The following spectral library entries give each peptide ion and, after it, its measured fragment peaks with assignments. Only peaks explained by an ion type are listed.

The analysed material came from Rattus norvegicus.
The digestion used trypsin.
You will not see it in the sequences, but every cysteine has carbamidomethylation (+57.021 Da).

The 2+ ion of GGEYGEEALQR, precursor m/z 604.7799
102.055 : 41 E immonium
115.050 : 50 b2
136.075 : 100 Y immonium
175.118 : 34 y1
187.071 : 26 GE internal
244.092 : 25 b3
487.298 : 25 y4
616.342 : 35 y5
745.381 : 21 y6
802.402 : 72 y7
965.463 : 28 y8
Conf.: 99%

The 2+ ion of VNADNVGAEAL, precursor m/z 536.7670
102.055 : 45 E immonium
132.102 : 100 y1
186.123 : 12 a2
197.091 : 4 b2-NH3
203.139 : 40 y2
214.118 : 26 b2
228.133 : 6 VGA internal
258.108 : 12 GAE internal
285.155 : 7 b3
301.114 : 11 NAD internal
329.145 : 11 DNV internal
400.181 : 7 b4
415.156 : 7 NADN internal
497.197 : 13 b5-NH3
514.224 : 23 b5
596.266 : 5 b6-NH3
613.292 : 8 b6
653.287 : 10 b7-NH3
670.311 : 4 b7
724.323 : 6 b8-NH3
Conf.: 99%

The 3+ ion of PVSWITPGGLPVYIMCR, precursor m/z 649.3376
136.076 : 39 Y immonium
155.081 : 14 PG internal
159.092 : 15 W immonium
169.133 : 100 a2
175.119 : 31 y1
197.128 : 63 b2
212.103 : 34 PGG internal
274.118 : 15 SW internal
284.160 : 27 b3
318.123 : 19 y2-NH3
360.191 : 16 PVY internal
466.189 : 22 y3
470.239 : 17 b4
579.273 : 20 y4
742.335 : 86 y5
841.405 : 29 y6
938.458 : 70 y7
Conf.: 99%